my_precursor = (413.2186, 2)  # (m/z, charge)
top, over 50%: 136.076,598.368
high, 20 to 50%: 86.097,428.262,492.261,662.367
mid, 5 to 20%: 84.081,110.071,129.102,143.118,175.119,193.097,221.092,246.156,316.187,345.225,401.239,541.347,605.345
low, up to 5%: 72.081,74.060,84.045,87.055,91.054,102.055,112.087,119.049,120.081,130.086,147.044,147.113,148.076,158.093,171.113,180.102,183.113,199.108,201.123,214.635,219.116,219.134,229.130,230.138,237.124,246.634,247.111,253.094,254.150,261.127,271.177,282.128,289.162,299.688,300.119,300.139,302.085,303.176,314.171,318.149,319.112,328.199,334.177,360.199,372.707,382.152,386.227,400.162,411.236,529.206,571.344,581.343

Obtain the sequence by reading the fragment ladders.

The neutral mass calculated from the precursor m/z 413.2186 and charge 2+ is 824.423 Da.

The y-ion series, read from the C-terminus, with a start of 19.018 (water plus a proton):
y1 175.119: +156.101 = R
y2 246.156: +71.037 = A
y3 345.225: +99.069 = V
y4 492.261: +147.036 = M(+15.99)
y5 605.345: +113.084 = L/I
y6 662.367: +57.022 = G
Last y -> MH+ (whole peptide): 163.06 = Y

b ladder, read from the N-terminal end, beginning with a proton (1.007):
b2 221.092: +220.085 = possibly G + Y (order not shown)
b3 334.177: +113.085 = L/I

The matched sequence, YGIM[Oxidation]VAR, has a theoretical mass of 824.421 Da. The mass differences alone cannot distinguish L from I.

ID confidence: 99%
Peak annotations:
136.076 → Imm-Y
598.368 → y6-CH4SO
86.097 → Imm-L/I
428.262 → y4-CH4SO
662.367 → y6
492.261 → y4
345.225 → y3
541.347 → y5-CH4SO
175.119 → y1
143.118 → internal GI-CO
221.092 → b2
193.097 → a2
605.345 → y5
246.156 → y2
271.177 → y5-CH4SO^2
171.113 → internal GI
72.081 → Imm-V
318.149 → internal GIM[Oxidation]
229.130 → y2-NH3
334.177 → b3
303.176 → y5^2
214.635 → y4-CH4SO^2
360.199 → internal IM[Oxidation]V
158.093 → y1-NH3
112.087 → Imm-R-NH3
247.111 → internal M[Oxidation]V
328.199 → y3-NH3
219.116 → internal M[Oxidation]V-CO
246.634 → y4^2
261.127 → internal IM[Oxidation]